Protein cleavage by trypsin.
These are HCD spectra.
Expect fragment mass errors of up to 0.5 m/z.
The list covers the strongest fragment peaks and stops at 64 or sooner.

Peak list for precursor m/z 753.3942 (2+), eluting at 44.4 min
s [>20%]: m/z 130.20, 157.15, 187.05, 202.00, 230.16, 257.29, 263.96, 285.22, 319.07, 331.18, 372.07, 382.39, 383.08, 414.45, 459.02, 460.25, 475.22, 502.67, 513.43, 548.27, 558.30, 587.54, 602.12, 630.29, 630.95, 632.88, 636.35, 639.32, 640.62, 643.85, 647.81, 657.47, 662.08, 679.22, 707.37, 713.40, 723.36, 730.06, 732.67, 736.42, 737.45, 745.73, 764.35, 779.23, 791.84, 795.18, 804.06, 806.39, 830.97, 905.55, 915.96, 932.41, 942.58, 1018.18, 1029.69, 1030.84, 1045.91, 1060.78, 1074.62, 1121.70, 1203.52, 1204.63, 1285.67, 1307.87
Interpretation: NSTSSPTIAVTAATGK
Reliability: probable
Not ruled out: none found
Mods: none
Theoretical neutral mass: 1504.7733 Da
Precursor mass error: +0.4 ppm
Species: Deinococcus radiodurans
Assigned peaks: y6 (548.27), y10 (932.41), y11 (1029.69), y13 (1203.52), y13 2+ (602.12), b2 (202.00), y7-NH3 (630.29), b4-H2O (372.07), b5-H2O (459.02), b14-NH3 (1285.67)